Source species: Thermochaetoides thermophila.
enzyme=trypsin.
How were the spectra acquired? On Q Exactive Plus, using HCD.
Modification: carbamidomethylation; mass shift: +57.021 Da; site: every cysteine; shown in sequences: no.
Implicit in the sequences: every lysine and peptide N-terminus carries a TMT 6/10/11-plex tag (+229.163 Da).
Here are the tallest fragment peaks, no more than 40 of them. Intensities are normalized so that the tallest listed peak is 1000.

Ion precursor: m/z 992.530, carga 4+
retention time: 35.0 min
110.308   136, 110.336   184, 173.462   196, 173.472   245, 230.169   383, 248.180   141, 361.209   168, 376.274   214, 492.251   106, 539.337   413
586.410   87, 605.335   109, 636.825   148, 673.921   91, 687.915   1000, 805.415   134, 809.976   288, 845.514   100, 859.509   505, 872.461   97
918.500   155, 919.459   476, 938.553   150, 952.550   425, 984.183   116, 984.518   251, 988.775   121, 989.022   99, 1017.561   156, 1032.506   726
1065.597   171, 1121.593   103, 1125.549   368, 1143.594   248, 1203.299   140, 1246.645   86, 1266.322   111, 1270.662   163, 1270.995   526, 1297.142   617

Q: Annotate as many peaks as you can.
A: 230.169 [cleaved tag]; 361.209 [b1]; 376.274 [y1]; 492.251 [b2]; 539.337 [y2]; 605.335 [b3]; 636.825 [y8^2]; 687.915 [b8^2]; 805.415 [b5]; 809.976 [b10^2]; 859.509 [b11^2]; 872.461 [y5]; 918.500 [b6]; 919.459 [y13^2]; 952.550 [b12^2]; 984.183 [y20^3]; 984.518 [y20^3 M+1]; 1017.561 [b7]; 1032.506 [y15^2]; 1065.597 [b14^2]; 1121.593 [y24^3]; 1125.549 [y16^2]; 1143.594 [y7]; 1297.142 [y19^2]

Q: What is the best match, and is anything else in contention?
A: MMIAELVKPFVWPEPLPEEERDAFDYK
Probability correct: 99%
Alternative assignments: none found

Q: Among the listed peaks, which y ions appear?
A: y1, y2, y5, y7, y8, y13, y15, y16, y19, y20 and y24.

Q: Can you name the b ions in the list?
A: b1, b2, b3, b5, b6, b7, b8, b10, b11, b12 and b14.